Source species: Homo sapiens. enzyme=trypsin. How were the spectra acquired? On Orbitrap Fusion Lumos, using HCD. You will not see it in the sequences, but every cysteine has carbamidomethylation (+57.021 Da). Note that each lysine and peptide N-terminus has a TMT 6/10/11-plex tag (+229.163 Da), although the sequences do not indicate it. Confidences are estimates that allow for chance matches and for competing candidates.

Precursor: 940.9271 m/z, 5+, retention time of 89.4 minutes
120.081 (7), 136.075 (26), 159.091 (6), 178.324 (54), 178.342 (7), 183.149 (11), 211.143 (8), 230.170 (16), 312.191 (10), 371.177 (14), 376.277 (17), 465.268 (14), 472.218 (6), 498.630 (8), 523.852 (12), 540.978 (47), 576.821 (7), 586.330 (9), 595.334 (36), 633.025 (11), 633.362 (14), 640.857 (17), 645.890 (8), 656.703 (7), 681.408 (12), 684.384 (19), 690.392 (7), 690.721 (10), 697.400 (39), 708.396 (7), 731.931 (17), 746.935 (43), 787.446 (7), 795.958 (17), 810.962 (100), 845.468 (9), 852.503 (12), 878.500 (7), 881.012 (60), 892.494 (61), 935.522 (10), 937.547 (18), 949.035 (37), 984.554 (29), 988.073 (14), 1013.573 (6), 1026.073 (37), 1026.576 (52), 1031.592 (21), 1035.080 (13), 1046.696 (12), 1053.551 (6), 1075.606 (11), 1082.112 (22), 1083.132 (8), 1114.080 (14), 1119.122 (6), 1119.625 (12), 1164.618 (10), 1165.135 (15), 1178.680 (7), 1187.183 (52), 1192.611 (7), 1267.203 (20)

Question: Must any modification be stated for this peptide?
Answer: No modifications to list.

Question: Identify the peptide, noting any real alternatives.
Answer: AYRPGQHIQLVQYLATVCPLTSTLGLQTAEDAKLEK - 0.99

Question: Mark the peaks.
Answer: imm(Y) 136.075, internal PL-CO 183.149, internal PL 211.143, tag ion 230.170, internal PLT 312.191, internal CPL 371.177, y1 376.277, b10+++ 465.268, y5++ 523.852, b12+++ 540.978, b8++ 576.821, b13+++ 595.334, b14+++ 633.025, b14+++ isotope 633.362, b9++ 640.857, y7++ 645.890, b15+++ 656.703, y8++ 681.408, b16+++ 690.392, b16+++ isotope 690.721, b10++ 697.400, y9++ 731.931, b11++ 746.935, y10-NH3++ 787.446, y10++ 795.958, b12++ 810.962, y11++ 852.503, y12++ 881.012, b13++ 892.494, y22+++ 935.522, y13++ 937.547, b14++ 949.035, b15++ 984.554, y14++ 988.073, b16-H2O++ 1026.073, b16-NH3++ 1026.576, y15++ 1031.592, b16++ 1035.080, y5 1046.696, b17-H2O++ 1075.606, y16++ 1082.112, b18++ 1164.618, y18-NH3++ 1178.680, y18++ 1187.183, y19++ 1267.203

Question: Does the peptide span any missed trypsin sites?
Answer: 1 missed, following K33.

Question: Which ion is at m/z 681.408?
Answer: The identity of the m/z 681.408 peak is y8++: the last 8 residues (AEDAKLEK), charge 2+.